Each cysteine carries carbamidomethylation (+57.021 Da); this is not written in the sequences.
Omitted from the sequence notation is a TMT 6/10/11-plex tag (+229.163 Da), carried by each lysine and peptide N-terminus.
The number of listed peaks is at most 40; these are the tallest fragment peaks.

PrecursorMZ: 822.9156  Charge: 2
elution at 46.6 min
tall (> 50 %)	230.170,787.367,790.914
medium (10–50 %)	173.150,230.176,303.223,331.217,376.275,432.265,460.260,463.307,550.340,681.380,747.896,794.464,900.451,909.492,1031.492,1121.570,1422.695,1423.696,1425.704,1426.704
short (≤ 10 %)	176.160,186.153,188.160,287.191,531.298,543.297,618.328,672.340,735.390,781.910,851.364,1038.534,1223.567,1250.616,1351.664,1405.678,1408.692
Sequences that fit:
1. TEM[+15.9949]EDLMSSK (confident, 99%)
Modifications: oxidation on M3
Formula: C62[13C]8H119N13[15N]2O25S2
Theoretical neutral mass: 1643.8152 Da
Intensity explained: 74%
Cleavages seen: 9 of 9
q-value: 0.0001
Source protein: Myosin-9 (MYH9, P35579)
Protein positions: 1504-1513
Measured neutral mass: 1643.817 Da
Residues the ladder does not order: none
Peak identities:
230.170,whole tag
303.223,a1
331.217,b1
376.275,y1
432.265,a2
460.260,b2
463.307,y2
543.297,b3-CH4SO
550.340,y3
672.340,b4-CH4SO
681.380,y4
787.367,b5-CH4SO
790.914,prec-CH4SO++
794.464,y5
851.364,b5
900.451,b6-CH4SO
909.492,y6
1031.492,b7-CH4SO
1038.534,y7
1121.570,y8-CH4SO
1250.616,y9-CH4SO

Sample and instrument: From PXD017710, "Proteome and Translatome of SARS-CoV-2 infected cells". This one is from Homo sapiens. Sample conditions: run type: fraction series; material: cells; fraction: 3. Protein cleavage by trypsin. Mass spectrometer: Q Exactive HF. Fragmentation method: HCD.